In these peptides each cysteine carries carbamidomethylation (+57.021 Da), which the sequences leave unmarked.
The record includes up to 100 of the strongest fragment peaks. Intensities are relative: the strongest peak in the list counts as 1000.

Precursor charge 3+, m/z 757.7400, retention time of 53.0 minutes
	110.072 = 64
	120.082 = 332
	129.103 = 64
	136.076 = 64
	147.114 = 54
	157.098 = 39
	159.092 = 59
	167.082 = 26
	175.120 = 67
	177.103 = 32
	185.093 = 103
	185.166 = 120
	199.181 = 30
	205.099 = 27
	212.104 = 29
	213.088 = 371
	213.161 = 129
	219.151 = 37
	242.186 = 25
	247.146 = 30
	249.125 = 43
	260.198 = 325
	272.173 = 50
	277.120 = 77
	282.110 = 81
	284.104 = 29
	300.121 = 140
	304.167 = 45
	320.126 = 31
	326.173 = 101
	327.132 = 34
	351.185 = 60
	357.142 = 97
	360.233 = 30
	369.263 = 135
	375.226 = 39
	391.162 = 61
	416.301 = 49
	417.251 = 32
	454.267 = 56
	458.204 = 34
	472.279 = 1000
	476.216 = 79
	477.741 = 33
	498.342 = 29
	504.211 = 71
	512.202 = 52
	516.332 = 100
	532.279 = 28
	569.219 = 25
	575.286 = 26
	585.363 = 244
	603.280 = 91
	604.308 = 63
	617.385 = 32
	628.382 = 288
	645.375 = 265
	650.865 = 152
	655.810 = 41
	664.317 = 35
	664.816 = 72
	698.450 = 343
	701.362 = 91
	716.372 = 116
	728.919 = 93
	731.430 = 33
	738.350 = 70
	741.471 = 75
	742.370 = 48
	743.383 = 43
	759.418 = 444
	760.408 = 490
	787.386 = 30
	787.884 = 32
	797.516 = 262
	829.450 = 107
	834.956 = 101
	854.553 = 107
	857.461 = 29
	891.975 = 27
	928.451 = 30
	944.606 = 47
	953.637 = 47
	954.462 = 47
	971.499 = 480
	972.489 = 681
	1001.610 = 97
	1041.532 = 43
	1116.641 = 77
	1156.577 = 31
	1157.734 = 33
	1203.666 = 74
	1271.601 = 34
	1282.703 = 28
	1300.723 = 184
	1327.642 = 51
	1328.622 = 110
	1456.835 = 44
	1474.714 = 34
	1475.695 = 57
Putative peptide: RIVFENPDPSDGFVLIPDLK (confidence 99%)
Calculated monoisotopic mass: 2270.1947 Da
Protein: m7GpppX diphosphatase (DCPS, Q96C86)
Residues: 188-207
Residues whose order the peaks leave open: R1-V3, P7-D8
Matched peaks:
y1	147.11
y2	260.20
y3	375.23
y4	472.28
y5	585.36
y6	698.45
y7	797.52
y9	1001.61
y10	1116.64
y11	1203.67
y12	1300.72
y12^2+	650.87
b3	369.26
b4	516.33
b5	645.38
b6	759.42
b8	971.50
b12	1327.64
b12^2+	664.32
b13	1474.71
b14^2+	787.39
y1-H2O	129.10
y2-H2O	242.19
y4-H2O	454.27
y12-H2O	1282.70
b8-NH3^2+	477.74
b12-NH3^2+	655.81
int(PS-CO)	157.10
int(PS-H2O)	167.08
int(GF-CO)	177.10
int(PS)	185.09
int(IV-CO)	185.17
int(GF)	205.10
int(NP)	212.10
int(PD)	213.09
int(IV)	213.16
int(VF-CO)	219.15
int(VF)	247.15
int(FE-CO)	249.13
int(FE)	277.12
int(DPS-H2O)	282.11
int(DPS)	300.12
int(GFV)	304.17
int(DGF)	320.13
int(IPD)	326.17
int(NPD)	327.13
int(PSDG)	357.14
int(IVF)	360.23
int(FEN)	391.16
int(GFVL)	417.25
int(PSDGF)	504.21
int(PDPSD)	512.20
int(PSDGFV)	603.28
immonium F	120.08
b14^2+ isotope	787.88

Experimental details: Sample source (organism): Homo sapiens. Acquired with HCD fragmentation.